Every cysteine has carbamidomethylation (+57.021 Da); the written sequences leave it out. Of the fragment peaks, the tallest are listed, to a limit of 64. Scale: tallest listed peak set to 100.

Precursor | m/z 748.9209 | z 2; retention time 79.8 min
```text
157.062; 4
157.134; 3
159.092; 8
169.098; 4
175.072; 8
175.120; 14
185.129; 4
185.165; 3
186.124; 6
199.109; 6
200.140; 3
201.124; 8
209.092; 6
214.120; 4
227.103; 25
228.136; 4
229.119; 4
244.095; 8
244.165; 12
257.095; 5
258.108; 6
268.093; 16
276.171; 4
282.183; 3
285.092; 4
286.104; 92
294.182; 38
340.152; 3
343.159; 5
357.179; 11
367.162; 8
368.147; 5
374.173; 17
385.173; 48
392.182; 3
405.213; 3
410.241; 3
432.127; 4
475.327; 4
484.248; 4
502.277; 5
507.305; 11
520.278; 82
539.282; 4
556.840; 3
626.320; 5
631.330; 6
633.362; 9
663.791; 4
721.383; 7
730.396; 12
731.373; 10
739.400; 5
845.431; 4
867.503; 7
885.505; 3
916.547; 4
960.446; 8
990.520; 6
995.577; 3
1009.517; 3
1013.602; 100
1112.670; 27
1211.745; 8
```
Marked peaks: -
First choice: unassigned

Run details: The analysed material came from Bombyx mori. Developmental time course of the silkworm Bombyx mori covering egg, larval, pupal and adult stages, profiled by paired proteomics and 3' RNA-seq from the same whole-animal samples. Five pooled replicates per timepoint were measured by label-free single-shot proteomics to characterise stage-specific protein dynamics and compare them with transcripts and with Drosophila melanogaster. The digest was prepared with trypsin. Mass spectrometer Orbitrap Exploris 480, fragmentation HCD.